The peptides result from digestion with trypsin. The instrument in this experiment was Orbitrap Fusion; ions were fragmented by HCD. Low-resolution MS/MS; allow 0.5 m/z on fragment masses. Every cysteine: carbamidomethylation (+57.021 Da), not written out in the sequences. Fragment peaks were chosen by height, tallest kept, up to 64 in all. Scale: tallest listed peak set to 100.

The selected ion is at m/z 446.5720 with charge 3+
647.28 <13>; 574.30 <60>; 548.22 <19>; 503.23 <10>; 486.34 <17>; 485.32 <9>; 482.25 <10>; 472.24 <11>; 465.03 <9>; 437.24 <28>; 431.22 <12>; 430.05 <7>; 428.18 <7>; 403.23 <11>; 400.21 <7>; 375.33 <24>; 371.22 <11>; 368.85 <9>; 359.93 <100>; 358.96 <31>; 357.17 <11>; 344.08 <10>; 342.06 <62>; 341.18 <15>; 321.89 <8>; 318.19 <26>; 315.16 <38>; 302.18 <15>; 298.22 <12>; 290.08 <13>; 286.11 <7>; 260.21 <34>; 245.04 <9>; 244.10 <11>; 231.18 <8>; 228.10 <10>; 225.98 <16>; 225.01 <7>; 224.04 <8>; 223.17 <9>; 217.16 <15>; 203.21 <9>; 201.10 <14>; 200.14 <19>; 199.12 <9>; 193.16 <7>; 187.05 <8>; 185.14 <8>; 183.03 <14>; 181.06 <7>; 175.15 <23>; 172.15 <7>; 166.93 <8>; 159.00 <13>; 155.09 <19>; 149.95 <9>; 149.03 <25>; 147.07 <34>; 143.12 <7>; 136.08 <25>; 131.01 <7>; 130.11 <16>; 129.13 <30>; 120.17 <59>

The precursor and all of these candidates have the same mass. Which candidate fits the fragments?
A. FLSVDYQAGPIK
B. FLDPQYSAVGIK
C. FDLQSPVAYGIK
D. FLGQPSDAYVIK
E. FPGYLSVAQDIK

Option E, FPGYLSVAQDIK. The b and y ion matches total 5 for A, 8 for B, 5 for C, 5 for D and 10 for E.

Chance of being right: 99%
Interpreted peaks: [(147.07, "y1"), (260.21, "y2"), (375.33, "y3"), (503.23, "y4"), (574.30, "y5"), (302.18, "b3"), (482.25, "b9^2+"), (129.13, "y1-18"), (485.32, "y4-18"), (217.16, "a2"), (437.24, "y8^2+ or a4"), (120.17, "immonium F"), (136.08, "immonium Y")]